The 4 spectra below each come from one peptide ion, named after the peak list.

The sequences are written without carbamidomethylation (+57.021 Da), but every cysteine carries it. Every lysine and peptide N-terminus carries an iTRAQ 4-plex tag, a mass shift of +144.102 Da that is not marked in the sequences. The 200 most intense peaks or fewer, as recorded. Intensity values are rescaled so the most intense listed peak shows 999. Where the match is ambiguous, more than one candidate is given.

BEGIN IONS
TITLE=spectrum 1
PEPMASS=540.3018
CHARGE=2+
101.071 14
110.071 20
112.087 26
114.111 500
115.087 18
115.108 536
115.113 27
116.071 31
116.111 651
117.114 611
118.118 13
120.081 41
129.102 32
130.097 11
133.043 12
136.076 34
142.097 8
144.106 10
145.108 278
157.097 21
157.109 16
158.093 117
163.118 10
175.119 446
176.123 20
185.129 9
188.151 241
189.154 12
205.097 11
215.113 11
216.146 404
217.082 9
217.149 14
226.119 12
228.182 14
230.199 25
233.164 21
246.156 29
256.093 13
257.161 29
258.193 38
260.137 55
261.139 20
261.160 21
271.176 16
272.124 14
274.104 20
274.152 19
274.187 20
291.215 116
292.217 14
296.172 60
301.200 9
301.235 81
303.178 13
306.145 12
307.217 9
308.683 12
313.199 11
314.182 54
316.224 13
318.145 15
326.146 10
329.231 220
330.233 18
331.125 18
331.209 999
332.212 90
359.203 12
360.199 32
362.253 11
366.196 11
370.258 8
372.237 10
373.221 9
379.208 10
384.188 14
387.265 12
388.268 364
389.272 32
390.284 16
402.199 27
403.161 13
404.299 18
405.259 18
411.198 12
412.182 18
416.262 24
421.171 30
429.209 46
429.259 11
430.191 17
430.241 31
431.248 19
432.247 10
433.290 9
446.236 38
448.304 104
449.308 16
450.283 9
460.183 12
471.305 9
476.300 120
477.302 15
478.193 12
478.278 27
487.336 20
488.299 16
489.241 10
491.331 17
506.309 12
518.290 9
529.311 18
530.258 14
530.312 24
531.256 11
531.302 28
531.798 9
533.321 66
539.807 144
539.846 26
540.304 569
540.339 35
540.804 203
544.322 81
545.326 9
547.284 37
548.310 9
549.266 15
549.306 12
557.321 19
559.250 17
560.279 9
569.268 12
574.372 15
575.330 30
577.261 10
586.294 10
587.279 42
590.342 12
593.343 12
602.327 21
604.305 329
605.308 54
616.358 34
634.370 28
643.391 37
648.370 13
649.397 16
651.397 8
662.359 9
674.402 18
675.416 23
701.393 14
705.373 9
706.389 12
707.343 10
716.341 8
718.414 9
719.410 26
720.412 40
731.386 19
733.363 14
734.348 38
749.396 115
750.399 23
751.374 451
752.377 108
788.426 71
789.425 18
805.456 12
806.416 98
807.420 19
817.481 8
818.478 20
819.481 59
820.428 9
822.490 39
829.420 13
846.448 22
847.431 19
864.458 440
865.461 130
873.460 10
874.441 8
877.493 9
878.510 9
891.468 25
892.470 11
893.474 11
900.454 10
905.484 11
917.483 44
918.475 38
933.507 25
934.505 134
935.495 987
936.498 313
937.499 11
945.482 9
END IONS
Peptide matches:
  ALFGTDGVR: 99%
Chemical formula: C45[13C]3H78N13[15N]O14 | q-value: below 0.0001 | Taxon: Mus musculus | Precursor neutral mass: 1078.589 Da
Interpreted peaks:
ion	m/z
immonium R-NH3	112.087
tag reporter	114.111
tag reporter	115.108
tag reporter	115.113
tag reporter	116.111
tag reporter	117.114
tag reporter+i	118.118
immonium F	120.081
internal-GV-CO	129.102
tag ion	145.108
internal-GV	157.097
y1-H2O	157.109
y1-NH3	158.093
y1	175.119
y1+i	176.123
a1	188.151
a1+i	189.154
internal-FG	205.097
b1	216.146
internal-TD	217.082
b1+i	217.149
internal-LF-CO	233.164
internal-GTD-H2O	256.093
y2-NH3	257.161
internal-LF	261.160
internal-DGV	272.124
internal-GTD	274.104
y2	274.187
a2	301.235
internal-FGT	306.145
y3-H2O	313.199
y3-NH3	314.182
b2	329.231
b2+i	330.233
internal-GTDG	331.125
y3	331.209
y3+i	332.212
internal-FGTD	421.171
y4-NH3	429.209
y4	446.236
a3	448.304
a3+i	449.308
b3	476.300
b3+i	477.302
y5-NH3	530.258
precursor-H2O²⁺	531.302
b4	533.321
precursor²⁺	540.304
precursor²⁺+i	540.804
y5	547.284
y6-H2O	586.294
y6-NH3	587.279
y6	604.305
y6+i	605.308
b5-H2O	616.358
b5	634.370
b6-H2O	731.386
y7-H2O	733.363
y7-NH3	734.348
b6	749.396
b6+i	750.399
y7	751.374
y7+i	752.377
b7	806.416
b7+i	807.420
y8-H2O	846.448
y8-NH3	847.431
y8	864.458
y8+i	865.461
a8	877.493
b8	905.484

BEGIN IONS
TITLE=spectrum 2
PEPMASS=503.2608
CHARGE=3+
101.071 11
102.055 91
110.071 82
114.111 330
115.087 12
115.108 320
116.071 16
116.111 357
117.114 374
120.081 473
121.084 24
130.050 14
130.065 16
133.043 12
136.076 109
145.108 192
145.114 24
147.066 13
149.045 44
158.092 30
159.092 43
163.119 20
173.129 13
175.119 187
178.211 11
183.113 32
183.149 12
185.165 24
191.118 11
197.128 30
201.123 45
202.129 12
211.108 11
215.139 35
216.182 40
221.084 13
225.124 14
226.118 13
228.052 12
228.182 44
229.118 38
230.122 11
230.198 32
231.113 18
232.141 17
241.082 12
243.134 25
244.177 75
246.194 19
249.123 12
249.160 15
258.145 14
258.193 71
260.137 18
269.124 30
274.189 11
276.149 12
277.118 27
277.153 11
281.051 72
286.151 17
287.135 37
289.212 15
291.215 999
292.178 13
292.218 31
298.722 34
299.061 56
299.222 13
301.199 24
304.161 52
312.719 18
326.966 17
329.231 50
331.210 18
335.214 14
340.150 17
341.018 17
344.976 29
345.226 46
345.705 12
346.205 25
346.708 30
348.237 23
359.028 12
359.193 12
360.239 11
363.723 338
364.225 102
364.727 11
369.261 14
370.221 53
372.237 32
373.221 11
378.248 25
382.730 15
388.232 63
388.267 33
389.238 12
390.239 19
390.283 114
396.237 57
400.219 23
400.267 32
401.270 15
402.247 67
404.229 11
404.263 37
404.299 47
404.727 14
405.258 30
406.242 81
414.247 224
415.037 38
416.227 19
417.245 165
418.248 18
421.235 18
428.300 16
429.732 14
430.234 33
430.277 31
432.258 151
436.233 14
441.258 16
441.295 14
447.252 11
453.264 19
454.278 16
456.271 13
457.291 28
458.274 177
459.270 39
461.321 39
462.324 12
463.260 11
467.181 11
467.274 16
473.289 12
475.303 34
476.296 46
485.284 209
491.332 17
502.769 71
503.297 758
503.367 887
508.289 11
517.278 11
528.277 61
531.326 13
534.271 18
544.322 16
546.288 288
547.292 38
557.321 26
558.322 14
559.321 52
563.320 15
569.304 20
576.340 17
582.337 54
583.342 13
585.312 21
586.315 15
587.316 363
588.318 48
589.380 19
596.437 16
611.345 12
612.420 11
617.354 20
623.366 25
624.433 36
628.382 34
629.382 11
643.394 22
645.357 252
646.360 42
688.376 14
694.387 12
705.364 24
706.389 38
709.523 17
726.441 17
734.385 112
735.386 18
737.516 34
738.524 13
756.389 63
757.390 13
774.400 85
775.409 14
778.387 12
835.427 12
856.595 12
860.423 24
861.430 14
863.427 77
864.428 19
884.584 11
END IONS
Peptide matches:
  IAEEFEVELER: 99%
Chemical formula: C64[13C]3H106N15[15N]O23 | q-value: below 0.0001 | Precursor neutral mass: 1506.761 Da
Interpreted peaks:
ion	m/z
immonium E	102.055
tag reporter	114.111
tag reporter	115.108
tag reporter	116.111
tag reporter	117.114
immonium F	120.081
immonium F+i	121.084
tag ion	145.108
y1-NH3	158.092
y1	175.119
a1	230.198
b1	258.193
y2-H2O	286.151
y2-NH3	287.135
y2	304.161
b2	329.231
y3-NH3	400.219
y3	417.245
y3+i	418.248
a3	430.277
b3	458.274
y4-H2O	528.277
y4	546.288
y4+i	547.292
a4	559.321
b4-H2O	569.304
b4	587.316
b4+i	588.318
y5	645.357
y5+i	646.360
a5	706.389
b5	734.385
b5+i	735.386
y6-H2O	756.389
y6-H2O+i	757.390
y6	774.400
y6+i	775.409
a6	835.427
b6	863.427
b6+i	864.428

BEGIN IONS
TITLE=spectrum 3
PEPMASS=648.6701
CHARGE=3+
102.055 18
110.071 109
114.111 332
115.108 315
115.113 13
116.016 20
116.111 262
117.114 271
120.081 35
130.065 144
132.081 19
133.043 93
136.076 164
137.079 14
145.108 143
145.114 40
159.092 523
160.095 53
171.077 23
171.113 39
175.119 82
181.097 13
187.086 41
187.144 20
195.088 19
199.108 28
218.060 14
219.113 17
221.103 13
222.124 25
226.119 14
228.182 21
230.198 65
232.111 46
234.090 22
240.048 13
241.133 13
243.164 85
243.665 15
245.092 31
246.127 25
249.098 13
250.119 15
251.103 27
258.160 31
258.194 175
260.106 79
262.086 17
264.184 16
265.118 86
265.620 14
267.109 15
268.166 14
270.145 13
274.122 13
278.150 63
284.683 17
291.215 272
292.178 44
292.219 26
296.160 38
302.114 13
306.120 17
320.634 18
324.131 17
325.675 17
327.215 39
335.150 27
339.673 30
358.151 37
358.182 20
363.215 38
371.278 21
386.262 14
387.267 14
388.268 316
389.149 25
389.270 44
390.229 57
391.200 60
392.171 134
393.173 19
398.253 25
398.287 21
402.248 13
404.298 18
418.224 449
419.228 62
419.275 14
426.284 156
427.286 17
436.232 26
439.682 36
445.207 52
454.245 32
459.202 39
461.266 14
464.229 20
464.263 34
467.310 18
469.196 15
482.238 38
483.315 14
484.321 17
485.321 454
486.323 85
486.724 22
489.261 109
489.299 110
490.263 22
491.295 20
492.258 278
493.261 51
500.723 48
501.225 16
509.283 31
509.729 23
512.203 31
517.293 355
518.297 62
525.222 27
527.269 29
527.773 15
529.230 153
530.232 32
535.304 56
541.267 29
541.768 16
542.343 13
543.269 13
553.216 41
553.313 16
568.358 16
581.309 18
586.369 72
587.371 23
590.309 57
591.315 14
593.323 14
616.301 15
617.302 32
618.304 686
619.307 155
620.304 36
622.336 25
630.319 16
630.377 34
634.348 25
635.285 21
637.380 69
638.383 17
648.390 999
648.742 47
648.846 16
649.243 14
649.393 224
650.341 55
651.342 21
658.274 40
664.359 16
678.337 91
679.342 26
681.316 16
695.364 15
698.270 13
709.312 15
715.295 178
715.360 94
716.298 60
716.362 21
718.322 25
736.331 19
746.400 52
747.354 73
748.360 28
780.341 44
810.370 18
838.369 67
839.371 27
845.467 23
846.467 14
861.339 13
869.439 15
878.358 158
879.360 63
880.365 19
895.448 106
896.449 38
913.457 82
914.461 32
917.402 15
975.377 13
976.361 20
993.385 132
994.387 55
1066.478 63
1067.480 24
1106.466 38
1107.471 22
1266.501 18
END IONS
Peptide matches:
  LCAEPPTWVCTPPK: 99%
Chemical formula: C82[13C]6H138N20[15N]2O23S2 | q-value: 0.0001 | Taxon: Mus musculus | Precursor neutral mass: 1942.988 Da
Interpreted peaks:
ion	m/z
immonium E	102.055
tag reporter	114.111
tag reporter	115.108
tag reporter	115.113
tag reporter	116.111
tag reporter	117.114
immonium C(cam)	133.043
tag ion	145.108
immonium W	159.092
immonium W+i	160.095
internal-PT-CO	171.113
internal-PT-H2O	181.097
internal-PT	199.108
a1	230.198
internal-VC-CO	232.111
internal-CT-CO	234.090
y3²⁺	243.164
y3²⁺+i	243.665
b1	258.194
internal-VC	260.106
internal-CT	262.086
internal-PPT-H2O	278.150
y4-H2O²⁺	284.683
y1	291.215
y1+i	292.219
internal-PPT	296.160
y2	388.268
y2+i	389.270
a2	390.229
b2	418.224
b2+i	419.228
a3	461.266
y3-H2O	467.310
internal-PPTW	482.238
y3	485.321
y3+i	486.323
b3	489.261
b3+i	490.263
y4-H2O	568.358
internal-PPTWV	581.309
y4	586.369
y4+i	587.371
a4	590.309
a4+i	591.315
b4	618.304
b4+i	619.307
b5	715.360
b5+i	716.362
y5	746.400
y6	845.467
y6+i	846.467
b7-H2O	895.448
b7-H2O+i	896.449
b7	913.457
b7+i	914.461

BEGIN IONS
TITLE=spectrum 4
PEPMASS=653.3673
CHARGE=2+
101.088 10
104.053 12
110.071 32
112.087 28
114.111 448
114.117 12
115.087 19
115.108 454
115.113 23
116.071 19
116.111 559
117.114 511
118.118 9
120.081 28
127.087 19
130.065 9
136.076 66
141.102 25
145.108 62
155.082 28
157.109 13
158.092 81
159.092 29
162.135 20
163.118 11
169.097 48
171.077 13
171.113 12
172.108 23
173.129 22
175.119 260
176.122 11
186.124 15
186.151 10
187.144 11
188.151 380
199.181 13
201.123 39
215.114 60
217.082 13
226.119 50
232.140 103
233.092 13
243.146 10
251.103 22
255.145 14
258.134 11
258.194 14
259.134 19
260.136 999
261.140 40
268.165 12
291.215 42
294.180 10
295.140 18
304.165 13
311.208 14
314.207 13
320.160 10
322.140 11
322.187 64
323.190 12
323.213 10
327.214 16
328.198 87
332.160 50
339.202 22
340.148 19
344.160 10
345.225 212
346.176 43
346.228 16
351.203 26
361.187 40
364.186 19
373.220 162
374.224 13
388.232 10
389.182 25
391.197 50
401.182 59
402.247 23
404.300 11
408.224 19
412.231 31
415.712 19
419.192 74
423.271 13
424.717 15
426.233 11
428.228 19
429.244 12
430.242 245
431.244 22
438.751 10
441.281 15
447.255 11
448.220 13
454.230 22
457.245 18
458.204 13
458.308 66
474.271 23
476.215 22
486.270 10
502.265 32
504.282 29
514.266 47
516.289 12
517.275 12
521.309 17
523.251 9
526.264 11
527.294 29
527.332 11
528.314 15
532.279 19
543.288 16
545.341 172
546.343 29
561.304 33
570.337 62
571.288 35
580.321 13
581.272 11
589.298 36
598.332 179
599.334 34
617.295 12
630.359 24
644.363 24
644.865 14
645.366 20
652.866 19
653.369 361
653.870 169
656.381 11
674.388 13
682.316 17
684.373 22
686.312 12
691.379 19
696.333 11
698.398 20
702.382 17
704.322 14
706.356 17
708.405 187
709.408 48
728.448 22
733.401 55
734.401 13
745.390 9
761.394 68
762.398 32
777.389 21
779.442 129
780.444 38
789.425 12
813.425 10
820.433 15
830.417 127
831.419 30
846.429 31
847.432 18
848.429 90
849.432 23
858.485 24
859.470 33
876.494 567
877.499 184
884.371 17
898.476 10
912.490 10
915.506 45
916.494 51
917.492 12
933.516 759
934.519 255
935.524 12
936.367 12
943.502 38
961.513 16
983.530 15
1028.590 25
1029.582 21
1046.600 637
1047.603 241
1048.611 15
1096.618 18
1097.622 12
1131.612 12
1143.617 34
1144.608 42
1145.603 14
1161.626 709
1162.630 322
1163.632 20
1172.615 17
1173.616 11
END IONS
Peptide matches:
  DLGPAYSILGR: 99%
Chemical formula: C56[13C]3H96N15[15N]O17 | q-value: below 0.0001 | Taxon: Mus musculus | Precursor neutral mass: 1304.720 Da
Interpreted peaks:
ion	m/z
immonium R-NH3	112.087
tag reporter	114.111
tag reporter	114.117
tag reporter	115.108
tag reporter	115.113
tag reporter	116.111
tag reporter	117.114
tag reporter+i	118.118
internal-GP-CO	127.087
immonium Y	136.076
internal-PA-CO	141.102
tag ion	145.108
internal-GP	155.082
y1-H2O	157.109
y1-NH3	158.092
internal-PA	169.097
internal-LG	171.113
internal-SI-CO	173.129
y1	175.119
y1+i	176.122
internal-SI	201.123
y2-NH3	215.114
internal-GPA	226.119
y2	232.140
internal-YS-H2O	233.092
internal-YS	251.103
b1	260.136
b1+i	261.140
internal-LGP	268.165
internal-SIL	314.207
internal-AYS	322.140
y3-H2O	327.214
y3-NH3	328.198
internal-PAY	332.160
internal-LGPA	339.202
y3	345.225
internal-YSI-H2O	346.176
y3+i	346.228
internal-YSI	364.186
b2	373.220
b2+i	374.224
internal-GPAY	389.182
a3	402.247
b3-H2O	412.231
internal-PAYS	419.192
b3	430.242
b3+i	431.244
y8²⁺	438.751
y4-NH3	441.281
y4	458.308
b4	527.294
y5-H2O	527.332
y5-NH3	528.314
internal-PAYSI	532.279
y5	545.341
y5+i	546.343
a5	570.337
b5-H2O	580.321
b5	598.332
b5+i	599.334
precursor-H2O²⁺	644.363
precursor-H2O²⁺+i	644.865
precursor-H2O²⁺+2i	645.366
precursor²⁺	653.369
precursor²⁺+i	653.870
y6-NH3	691.379
y6	708.405
y6+i	709.408
a6	733.401
a6+i	734.401
b6	761.394
b6+i	762.398
y7	779.442
y7+i	780.444
a7	820.433
b7-H2O	830.417
b7-H2O+i	831.419
b7	848.429
b7+i	849.432
y8-H2O	858.485
y8-NH3	859.470
y8	876.494
y8+i	877.499
y9-H2O	915.506
y9-NH3	916.494
y9-NH3+i	917.492
y9	933.516
y9+i	934.519
y9+2i	935.524
b8-H2O	943.502
b8	961.513
y10-H2O	1028.590
y10	1046.600
y10+i	1047.603
y10+2i	1048.611
b10	1131.612

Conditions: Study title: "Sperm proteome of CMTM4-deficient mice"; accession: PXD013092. The sample originates from Mus musculus. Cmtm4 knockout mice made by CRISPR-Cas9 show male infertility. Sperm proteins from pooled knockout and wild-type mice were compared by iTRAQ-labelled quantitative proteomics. Proteins were cut into peptides with trypsin. MS/MS acquired on Q Exactive.